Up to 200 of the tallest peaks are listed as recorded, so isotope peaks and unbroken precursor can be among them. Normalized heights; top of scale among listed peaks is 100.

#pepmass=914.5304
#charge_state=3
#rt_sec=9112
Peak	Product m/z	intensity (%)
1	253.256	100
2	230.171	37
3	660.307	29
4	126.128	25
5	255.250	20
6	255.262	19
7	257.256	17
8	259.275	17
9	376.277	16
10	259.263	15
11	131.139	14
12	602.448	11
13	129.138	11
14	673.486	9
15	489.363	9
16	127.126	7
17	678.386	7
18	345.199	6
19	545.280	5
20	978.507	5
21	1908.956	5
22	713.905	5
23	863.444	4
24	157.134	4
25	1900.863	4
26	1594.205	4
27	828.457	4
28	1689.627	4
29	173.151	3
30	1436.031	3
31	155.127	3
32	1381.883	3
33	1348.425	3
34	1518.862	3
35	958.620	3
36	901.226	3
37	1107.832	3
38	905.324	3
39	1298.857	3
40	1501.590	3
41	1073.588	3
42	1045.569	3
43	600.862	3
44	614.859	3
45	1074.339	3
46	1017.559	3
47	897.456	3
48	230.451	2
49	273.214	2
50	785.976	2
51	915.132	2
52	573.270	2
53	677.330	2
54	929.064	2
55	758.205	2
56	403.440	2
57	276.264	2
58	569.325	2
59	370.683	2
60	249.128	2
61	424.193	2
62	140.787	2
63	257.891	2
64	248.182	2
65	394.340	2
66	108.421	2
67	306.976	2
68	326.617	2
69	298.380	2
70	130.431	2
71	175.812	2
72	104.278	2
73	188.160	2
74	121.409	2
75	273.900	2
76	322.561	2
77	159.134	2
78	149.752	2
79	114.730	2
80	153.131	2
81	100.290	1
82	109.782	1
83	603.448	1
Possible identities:
  [TMT6plex]-DAEDK[TMT6plex]PIQALDEGDIALLK[TMT6plex] (0.90)
Molecular formula: C113[13C]12H208N25[15N]3O39
Theoretical neutral mass: 2740.5467 Da
Cleavages seen: 12 of 18
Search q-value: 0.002
Taxon: Mytilus galloprovincialis
Order not fixed by the main ion series: A2-E3, P6-Q8, L10-E12, G13-D14
Fragment matches: 126.128 is reporter; 127.126 is reporter; 129.138 is reporter; 131.139 is reporter; 230.171 is tag ion; 345.199 is b1; 376.277 is y1; 489.363 is y2; 545.280 is b3; 602.448 is y3; 603.448 is y3 isotope; 660.307 is b4; 673.486 is y4; 678.386 is b8(2+); 713.905 is b9(2+); 958.620 is y7; 978.507 is b14(2+); 1017.559 is b5

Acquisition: Taxon: Mytilus galloprovincialis. Recorded for this sample: material: oocytes; multiplexed conditions: seawater control, DMSO 1.5 M, ethylene glycol 1.5 M, each cryoprotectant with flash freezing or monitored slow freezing; fraction: 3. Proteolysis was carried out with trypsin. Which instrument? LTQ Orbitrap Elite.